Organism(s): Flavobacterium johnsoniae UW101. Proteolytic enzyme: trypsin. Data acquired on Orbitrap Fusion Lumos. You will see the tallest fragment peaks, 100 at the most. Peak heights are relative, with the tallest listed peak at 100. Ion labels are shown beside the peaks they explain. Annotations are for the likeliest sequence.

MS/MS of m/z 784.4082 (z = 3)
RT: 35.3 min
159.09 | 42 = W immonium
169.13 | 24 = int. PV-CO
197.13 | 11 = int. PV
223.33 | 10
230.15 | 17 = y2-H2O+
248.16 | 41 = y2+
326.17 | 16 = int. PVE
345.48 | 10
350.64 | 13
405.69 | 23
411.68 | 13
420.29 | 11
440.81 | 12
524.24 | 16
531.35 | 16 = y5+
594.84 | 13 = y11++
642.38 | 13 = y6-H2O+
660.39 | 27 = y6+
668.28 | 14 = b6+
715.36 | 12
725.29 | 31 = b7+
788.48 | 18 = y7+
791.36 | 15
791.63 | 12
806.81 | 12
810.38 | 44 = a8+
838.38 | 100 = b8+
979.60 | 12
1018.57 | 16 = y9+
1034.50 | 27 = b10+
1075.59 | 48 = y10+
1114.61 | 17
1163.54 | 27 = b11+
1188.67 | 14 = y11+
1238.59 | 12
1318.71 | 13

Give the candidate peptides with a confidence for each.
#1 AGWDTHGLPVELGTEKELGITK	99%

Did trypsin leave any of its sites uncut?
It contains 1, located after K16.